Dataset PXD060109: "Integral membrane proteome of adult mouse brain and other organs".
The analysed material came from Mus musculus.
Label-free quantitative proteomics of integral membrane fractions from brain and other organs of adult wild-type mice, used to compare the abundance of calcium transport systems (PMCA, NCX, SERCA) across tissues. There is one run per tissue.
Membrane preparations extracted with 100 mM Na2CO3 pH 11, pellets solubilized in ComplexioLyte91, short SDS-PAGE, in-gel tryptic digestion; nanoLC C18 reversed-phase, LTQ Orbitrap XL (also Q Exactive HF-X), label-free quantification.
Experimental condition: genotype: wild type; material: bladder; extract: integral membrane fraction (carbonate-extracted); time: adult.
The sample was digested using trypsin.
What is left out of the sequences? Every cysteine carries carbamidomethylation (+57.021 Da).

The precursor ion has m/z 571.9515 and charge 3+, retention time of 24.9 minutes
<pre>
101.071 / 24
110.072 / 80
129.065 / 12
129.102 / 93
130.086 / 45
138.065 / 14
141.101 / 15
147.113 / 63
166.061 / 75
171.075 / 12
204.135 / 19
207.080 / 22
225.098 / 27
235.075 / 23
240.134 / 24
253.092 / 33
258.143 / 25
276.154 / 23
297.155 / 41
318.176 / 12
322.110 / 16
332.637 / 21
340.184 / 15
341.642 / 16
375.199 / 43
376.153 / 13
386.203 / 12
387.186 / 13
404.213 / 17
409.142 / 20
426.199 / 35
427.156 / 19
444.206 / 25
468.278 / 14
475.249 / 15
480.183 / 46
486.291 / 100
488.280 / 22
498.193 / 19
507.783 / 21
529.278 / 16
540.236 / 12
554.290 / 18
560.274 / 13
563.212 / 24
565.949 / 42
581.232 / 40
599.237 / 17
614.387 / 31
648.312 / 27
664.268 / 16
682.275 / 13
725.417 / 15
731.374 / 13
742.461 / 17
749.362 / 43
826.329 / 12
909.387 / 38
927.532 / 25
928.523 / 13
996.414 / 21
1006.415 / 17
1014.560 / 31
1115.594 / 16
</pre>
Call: (fo)-HSSSATTSGQQKPLEK (prob. 80%) or HS(fo)SSATTSGQQKPLEK (prob. 5%)
The site of the modification is ambiguous.
Protein: Synemin (Synm, Q70IV5)
Protein positions: 403-418
Species: Mus musculus
Ion assignments for the first candidate: y1 = 147.113 | y2 = 276.154 | y4 = 486.291 | y5 = 614.387 | y8 = 927.532 | y9 = 1014.560 | y9²⁺ = 507.783 | y10 = 1115.594 | y14²⁺ = 731.374 | b1 = 166.061 | b2 = 253.092 | b4 = 427.156 | b5 = 498.193 | b6 = 599.237 | y1-H2O = 129.102 | y1-NH3 = 130.086 | y2-H2O = 258.143 | y4-H2O = 468.278 | y6-NH3 = 725.417 | b3-H2O = 322.110 | b4-H2O = 409.142 | b5-H2O = 480.183 | b6-H2O = 581.232 | b7-H2O = 682.275 | b7-H2O²⁺ = 341.642 | b9-H2O = 826.329 | a1 = 138.065 | a2 = 225.098 | prec-H2O³⁺ = 565.949 | PLE internal = 340.184 | Imm-Q = 101.071 | Imm-H = 110.072